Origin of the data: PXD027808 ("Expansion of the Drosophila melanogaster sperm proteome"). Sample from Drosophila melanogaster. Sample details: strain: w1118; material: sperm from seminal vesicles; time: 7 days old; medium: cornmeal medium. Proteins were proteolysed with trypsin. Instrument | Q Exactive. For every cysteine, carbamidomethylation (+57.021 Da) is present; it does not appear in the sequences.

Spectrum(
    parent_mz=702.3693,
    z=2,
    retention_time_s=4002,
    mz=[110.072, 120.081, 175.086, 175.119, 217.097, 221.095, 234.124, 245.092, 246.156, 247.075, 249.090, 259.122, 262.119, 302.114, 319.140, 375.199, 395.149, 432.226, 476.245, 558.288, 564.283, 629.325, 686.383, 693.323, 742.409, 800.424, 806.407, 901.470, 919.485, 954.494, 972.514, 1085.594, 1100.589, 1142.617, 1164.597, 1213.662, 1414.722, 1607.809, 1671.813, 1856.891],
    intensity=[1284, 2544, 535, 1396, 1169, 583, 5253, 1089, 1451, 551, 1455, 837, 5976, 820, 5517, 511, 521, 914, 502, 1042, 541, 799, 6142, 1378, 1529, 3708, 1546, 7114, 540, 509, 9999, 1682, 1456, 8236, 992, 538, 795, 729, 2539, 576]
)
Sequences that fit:
1) NFGLATNPLTEAR [99%]
Modified residues: none
Precursor mass error: +2.5 ppm
Backbone bonds with an ion: 10 of 12
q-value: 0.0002
Measured neutral mass: 1402.724 Da
Residues whose order the peaks leave open: N1-F2, P8-L9
Interpreted peaks: 120.081 -> immonium F; 175.119 -> y1; 234.124 -> a2; 245.092 -> b2-NH3; 246.156 -> y2; 262.119 -> b2; 302.114 -> b3-NH3; 319.140 -> b3; 375.199 -> y3; 432.226 -> b4; 476.245 -> y4; 686.383 -> y6; 800.424 -> y7; 901.470 -> y8; 954.494 -> y9-H2O; 972.514 -> y9; 1085.594 -> y10; 1142.617 -> y11
Likely interfering peptide: M[+15.9949]TANPCHLGSTLLEEM[+15.9949]IR, 3+, precursor 702.33. Ions: 249.090 -> b2; 564.283 -> y4; 693.323 -> y5; 806.407 -> y6; 1164.597 -> y10; 1671.813 -> y14; 1856.891 -> y16